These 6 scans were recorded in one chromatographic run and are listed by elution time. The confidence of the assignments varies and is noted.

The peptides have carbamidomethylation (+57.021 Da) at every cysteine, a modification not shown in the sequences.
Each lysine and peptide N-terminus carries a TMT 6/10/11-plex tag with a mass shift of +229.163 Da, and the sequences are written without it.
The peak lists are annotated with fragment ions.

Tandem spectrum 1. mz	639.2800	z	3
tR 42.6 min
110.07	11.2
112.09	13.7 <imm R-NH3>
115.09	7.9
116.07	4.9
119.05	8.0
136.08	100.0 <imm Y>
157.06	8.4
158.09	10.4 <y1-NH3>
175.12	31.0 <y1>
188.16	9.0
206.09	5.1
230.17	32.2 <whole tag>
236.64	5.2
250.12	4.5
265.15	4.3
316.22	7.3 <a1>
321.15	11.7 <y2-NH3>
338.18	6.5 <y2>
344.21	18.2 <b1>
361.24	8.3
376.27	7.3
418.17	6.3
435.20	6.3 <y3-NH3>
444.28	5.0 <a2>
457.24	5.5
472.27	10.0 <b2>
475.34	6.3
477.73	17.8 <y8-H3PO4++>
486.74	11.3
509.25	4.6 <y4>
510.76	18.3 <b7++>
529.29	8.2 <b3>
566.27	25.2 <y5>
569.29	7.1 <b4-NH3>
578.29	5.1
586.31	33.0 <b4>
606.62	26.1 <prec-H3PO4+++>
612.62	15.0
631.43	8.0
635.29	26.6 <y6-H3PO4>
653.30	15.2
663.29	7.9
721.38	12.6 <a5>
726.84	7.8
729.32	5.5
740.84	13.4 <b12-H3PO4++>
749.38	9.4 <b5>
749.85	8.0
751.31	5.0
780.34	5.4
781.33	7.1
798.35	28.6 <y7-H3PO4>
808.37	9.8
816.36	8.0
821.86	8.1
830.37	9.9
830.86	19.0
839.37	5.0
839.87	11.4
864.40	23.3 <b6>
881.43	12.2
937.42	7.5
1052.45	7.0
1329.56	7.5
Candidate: NQGGYDRYS[+79.9663]GGNYR
Conf.: 0.99

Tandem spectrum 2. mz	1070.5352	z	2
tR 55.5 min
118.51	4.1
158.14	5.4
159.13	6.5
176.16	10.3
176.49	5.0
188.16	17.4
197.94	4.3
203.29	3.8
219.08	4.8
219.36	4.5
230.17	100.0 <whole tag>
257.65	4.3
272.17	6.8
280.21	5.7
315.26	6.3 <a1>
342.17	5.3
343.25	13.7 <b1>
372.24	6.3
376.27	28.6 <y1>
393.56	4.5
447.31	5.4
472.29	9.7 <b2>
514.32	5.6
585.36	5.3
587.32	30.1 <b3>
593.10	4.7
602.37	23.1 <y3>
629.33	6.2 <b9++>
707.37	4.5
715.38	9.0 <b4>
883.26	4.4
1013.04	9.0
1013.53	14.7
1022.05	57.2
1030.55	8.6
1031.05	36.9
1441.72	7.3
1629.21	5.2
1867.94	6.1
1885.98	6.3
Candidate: LEDQLSEGRNS[+79.9663]PEK
Conf.: 0.90
Next best: LEDQLS[+79.9663]EGRNSPEK, 0.05

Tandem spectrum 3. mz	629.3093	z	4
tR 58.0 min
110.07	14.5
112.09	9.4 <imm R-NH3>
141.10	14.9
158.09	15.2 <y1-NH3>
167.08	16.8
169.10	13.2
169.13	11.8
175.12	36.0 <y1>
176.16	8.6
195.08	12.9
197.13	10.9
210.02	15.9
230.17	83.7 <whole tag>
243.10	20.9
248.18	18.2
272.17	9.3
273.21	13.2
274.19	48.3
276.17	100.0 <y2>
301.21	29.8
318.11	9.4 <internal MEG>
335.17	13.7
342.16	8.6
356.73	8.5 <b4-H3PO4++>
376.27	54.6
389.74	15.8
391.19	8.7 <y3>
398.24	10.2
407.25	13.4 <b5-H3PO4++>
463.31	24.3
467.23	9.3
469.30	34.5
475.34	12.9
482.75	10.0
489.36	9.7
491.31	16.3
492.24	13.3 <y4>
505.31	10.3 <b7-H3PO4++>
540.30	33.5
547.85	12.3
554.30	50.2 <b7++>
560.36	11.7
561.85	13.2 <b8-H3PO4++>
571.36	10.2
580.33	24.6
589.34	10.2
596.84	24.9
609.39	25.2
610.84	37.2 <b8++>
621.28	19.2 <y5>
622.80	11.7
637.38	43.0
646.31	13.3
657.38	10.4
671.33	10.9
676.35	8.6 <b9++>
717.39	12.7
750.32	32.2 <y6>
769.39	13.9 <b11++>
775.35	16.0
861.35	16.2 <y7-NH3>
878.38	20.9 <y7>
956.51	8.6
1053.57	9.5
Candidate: RRTS[+79.9663]TPVIMEGVQEETDTR
Conf.: 0.45
Next best: RRTST[+79.9663]PVIMEGVQEETDTR, 0.35; RRT[+79.9663]STPVIMEGVQEETDTR, 0.20

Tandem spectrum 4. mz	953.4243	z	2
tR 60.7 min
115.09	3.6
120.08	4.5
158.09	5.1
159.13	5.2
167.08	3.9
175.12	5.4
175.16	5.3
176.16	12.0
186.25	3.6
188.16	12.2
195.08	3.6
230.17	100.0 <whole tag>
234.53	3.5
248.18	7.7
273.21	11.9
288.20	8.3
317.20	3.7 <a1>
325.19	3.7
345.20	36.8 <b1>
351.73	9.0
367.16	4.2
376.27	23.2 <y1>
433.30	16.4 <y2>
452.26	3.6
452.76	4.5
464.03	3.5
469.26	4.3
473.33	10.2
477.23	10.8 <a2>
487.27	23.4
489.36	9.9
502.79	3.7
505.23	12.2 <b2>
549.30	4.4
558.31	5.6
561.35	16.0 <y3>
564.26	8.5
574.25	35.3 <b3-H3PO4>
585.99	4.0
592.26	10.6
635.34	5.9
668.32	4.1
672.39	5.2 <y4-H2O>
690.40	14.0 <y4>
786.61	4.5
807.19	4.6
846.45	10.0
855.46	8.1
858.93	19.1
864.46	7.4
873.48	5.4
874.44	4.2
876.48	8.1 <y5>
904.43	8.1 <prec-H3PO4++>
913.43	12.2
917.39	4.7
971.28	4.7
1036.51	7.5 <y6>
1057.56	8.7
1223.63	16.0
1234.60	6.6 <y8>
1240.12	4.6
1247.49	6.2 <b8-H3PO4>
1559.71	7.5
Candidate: DCS[+79.9663]PTCWEQGK
Conf.: 0.85
Next best: DCSPT[+79.9663]CWEQGK, 0.05

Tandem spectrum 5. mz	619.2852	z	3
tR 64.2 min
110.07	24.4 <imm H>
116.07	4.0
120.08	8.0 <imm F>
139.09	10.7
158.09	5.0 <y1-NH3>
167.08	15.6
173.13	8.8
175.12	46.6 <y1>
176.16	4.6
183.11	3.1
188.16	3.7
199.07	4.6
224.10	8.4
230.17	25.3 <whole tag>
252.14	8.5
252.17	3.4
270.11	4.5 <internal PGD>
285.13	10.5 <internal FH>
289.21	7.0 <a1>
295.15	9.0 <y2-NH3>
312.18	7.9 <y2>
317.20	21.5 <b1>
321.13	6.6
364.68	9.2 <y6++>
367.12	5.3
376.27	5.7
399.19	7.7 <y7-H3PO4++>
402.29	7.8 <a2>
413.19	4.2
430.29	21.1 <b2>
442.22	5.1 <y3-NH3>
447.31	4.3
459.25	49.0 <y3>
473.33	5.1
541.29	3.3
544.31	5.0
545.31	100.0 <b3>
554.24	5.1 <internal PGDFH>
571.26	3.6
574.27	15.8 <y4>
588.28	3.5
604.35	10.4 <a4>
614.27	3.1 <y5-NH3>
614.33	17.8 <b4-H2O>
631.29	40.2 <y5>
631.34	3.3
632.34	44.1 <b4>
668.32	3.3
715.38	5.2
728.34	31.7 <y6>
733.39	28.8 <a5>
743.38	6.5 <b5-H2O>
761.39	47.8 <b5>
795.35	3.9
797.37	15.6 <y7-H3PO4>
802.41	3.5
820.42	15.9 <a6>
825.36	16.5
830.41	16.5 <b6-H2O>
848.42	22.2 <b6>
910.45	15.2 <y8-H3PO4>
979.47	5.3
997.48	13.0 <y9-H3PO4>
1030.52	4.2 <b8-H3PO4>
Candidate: SLDSESIS[+79.9663]PGDFHR
Conf.: 0.99

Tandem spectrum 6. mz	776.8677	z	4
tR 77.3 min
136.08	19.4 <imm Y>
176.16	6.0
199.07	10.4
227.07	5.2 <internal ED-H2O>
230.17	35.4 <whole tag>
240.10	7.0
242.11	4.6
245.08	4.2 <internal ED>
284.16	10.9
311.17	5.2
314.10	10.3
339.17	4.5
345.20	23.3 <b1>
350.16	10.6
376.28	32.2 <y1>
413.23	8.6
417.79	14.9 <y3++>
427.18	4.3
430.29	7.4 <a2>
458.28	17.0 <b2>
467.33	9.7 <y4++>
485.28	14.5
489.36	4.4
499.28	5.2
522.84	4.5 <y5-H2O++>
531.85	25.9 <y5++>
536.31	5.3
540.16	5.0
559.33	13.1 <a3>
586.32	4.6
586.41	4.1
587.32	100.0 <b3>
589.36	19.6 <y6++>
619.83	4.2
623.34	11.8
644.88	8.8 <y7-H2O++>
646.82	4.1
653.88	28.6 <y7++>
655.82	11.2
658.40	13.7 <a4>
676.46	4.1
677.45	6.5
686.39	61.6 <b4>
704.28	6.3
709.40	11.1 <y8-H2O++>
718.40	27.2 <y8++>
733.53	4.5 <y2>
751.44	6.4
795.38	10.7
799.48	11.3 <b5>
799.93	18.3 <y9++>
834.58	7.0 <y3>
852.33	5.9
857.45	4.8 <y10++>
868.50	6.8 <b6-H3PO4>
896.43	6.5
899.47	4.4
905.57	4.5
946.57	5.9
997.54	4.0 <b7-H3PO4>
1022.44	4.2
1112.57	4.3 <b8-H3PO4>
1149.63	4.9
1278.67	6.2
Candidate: DIEVLS[+79.9663]EDT[+79.9663]DYEEDEVTKK
Conf.: 0.98

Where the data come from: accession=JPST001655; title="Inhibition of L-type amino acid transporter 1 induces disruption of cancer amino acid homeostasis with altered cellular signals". Origin (species): Homo sapiens. Recorded for this sample: material: biliary tract cancer cells; strain: KKU-055; time: 30 min; extract: Fe(III)-IMAC phosphopeptide enrichment. The digesting enzyme was trypsin. The mass spectrometer used for acquisition was Q Exactive.